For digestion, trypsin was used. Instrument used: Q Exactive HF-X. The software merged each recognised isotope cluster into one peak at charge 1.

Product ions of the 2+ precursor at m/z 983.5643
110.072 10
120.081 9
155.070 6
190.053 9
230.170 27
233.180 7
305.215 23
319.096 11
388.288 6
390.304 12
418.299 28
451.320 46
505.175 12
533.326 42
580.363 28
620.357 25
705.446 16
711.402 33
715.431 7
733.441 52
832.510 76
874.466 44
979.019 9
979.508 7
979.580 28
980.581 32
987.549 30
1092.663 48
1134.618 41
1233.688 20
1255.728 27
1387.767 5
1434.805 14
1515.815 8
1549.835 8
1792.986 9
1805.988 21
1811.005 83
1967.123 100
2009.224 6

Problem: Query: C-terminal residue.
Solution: K = lysine.

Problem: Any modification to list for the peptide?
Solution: Yes. The peptide carries the following: a TMTpro tag on the N-terminus and a TMTpro tag on K11.

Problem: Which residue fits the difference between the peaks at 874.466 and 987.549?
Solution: Measured gap 113.083 versus residue mass 113.084: a match to leucine or isoleucine (L/I).

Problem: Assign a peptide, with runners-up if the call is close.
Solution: (tmtpro)-LDSLVFLYMEK(tmtpro) (confident, 99%)

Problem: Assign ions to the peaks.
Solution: y_1 at 451.320 | y_2 at 580.363 | y_3 at 711.402 | y_4 at 874.466 | y_5 at 987.549 | y_6 at 1134.618 | y_7 at 1233.688 | b_1 at 418.299 | b_2 at 533.326 | b_3 at 620.357 | b_4 at 733.441 | b_5 at 832.510 | b_6 at 979.580 | b_7 at 1092.663 | b_8 at 1255.728 | b_10 at 1515.815 | b_4-H2O at 715.431 | a_1 at 390.304 | a_4 at 705.446 | imm(F) at 120.081 | tag ion at 305.215 | b_6 isotope at 980.581